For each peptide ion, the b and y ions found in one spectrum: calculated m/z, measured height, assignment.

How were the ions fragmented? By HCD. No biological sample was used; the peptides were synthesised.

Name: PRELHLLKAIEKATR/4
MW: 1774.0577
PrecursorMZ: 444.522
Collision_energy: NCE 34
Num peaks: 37
175.119 60 y1
238.153 10 y4++
248.648 1 b4++
254.161 10 b2
276.167 23 y2
302.674 2 y5++
317.177 67 b5++
343.885 4 y9+++
347.204 100 y3
353.554 5 b9+++
359.216 6 y6++
373.719 44 b6++
381.580 6 y10+++
383.204 22 b3
391.249 4 b10+++
394.735 11 y7++
427.266 11 y11+++
430.261 18 b7++
434.263 2 b11+++
458.782 33 y8++
464.961 5 y12+++
475.299 63 y4
476.961 4 b12+++
494.309 13 b8++
496.288 35 b4
500.640 2 b13+++
515.324 29 y9++
529.827 41 b9++
571.866 21 y10++
604.341 43 y5
633.347 44 b5
650.890 6 b11++
717.425 16 y6
746.431 10 b6
788.462 30 y7
859.515 11 b7
916.557 6 y8

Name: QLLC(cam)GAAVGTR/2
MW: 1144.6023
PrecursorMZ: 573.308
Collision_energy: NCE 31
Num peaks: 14
175.119 39 y1
242.150 22 b2
276.167 1 y2
333.188 22 y3
355.234 34 b3
396.195 15 y8++
432.257 15 y4
452.737 3 y9++
503.294 23 y5
574.331 25 y6
631.352 81 y7
791.383 100 y8
904.467 98 y9
1017.551 8 y10

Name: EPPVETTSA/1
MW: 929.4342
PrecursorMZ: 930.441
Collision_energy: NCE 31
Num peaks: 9
227.103 46 b2
324.155 28 b3
423.224 87 b4
508.225 23 y5
552.266 56 b5
653.314 36 b6
704.346 41 y7
754.362 31 b7
801.399 100 y8

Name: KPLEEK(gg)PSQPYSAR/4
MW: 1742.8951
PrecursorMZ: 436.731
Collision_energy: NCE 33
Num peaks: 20
175.119 25 y1
226.155 10 b2
246.156 11 y2
297.156 36 y5++
333.188 100 y3
339.239 10 b3
420.235 9 b6++
453.227 6 y8++
468.282 7 b4
468.761 3 b7++
469.228 3 y11+++
496.251 49 y4
512.277 12 b8++
576.306 13 b9++
593.304 99 y5
597.324 25 b5
721.363 3 y6
808.395 6 y7
839.462 21 b6
1023.547 4 b8

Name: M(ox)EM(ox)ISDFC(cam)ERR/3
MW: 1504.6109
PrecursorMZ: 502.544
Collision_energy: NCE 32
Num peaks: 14
166.114 14 y2++
175.119 18 y1
277.085 13 b2
310.650 2 y4++
331.220 13 y2
384.185 100 y5++
424.121 7 b3
441.698 15 y6++
485.214 89 y7++
541.756 83 y8++
615.274 40 y9++
679.795 15 y10++
767.362 2 y5
969.421 1 y7

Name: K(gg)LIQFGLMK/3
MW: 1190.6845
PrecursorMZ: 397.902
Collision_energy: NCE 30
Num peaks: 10
147.113 50 y1
278.153 82 y2
356.229 100 b2
391.237 17 y3
448.259 69 y4
469.313 73 b3
595.327 95 y5
597.372 12 b4
723.386 49 y6
836.470 9 y7